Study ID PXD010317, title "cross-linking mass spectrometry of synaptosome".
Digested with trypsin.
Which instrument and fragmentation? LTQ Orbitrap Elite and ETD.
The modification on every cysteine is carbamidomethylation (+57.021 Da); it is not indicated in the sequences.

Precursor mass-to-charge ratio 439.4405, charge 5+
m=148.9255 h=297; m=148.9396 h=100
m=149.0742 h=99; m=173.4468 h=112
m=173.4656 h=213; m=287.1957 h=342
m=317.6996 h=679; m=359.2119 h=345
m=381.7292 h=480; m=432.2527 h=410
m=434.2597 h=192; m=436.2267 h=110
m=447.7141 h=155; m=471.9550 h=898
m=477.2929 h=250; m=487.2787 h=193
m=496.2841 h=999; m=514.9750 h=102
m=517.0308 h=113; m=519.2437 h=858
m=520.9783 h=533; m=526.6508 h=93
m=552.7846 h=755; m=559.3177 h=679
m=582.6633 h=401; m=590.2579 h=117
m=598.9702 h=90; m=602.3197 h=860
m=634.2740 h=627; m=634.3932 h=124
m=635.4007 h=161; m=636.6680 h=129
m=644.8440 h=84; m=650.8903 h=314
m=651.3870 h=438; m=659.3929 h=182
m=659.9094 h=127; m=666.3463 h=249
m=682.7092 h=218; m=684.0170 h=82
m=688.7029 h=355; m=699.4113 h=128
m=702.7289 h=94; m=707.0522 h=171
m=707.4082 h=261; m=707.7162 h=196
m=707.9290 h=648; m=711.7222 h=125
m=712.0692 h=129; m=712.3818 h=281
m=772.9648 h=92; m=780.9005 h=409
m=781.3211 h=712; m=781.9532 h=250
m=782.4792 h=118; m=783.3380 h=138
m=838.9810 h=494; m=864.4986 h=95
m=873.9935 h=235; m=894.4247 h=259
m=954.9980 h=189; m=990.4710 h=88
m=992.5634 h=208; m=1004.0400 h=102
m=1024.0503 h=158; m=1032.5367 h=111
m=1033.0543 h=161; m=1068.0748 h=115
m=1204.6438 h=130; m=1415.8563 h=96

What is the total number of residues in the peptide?
Its length is 18 residues.

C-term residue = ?
That is lysine (K).

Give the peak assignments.
m/z 287.1957: z2 +RK
m/z 634.3932: z5 +HPI
m/z 317.6996: z5(2+)
m/z 381.7292: z6(2+) +Q
m/z 432.2527: z7(2+) +T
m/z 496.2841: z8(2+) +Q
m/z 650.8903: z11(2+) +IPV
m/z 434.2597: z11(3+)
m/z 471.9550: z12(3+) +L
m/z 520.9783: z13(3+) +F
m/z 559.3177: z14(3+) +D
m/z 682.7092: z17(3+) +IPC
m/z 149.0742: c1 +M
m/z 359.2119: c3 +IP
m/z 519.2437: c4 +C
m/z 634.2740: c5 +D
m/z 894.4247: c7 +FL
m/z 688.7029: c17(3+)
m/z 635.4007: z5+H
m/z 992.5634: z8+H
m/z 651.3870: z11(2+) iso1

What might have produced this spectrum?
- MIPCDFLIPVQTQHPIRK (99%)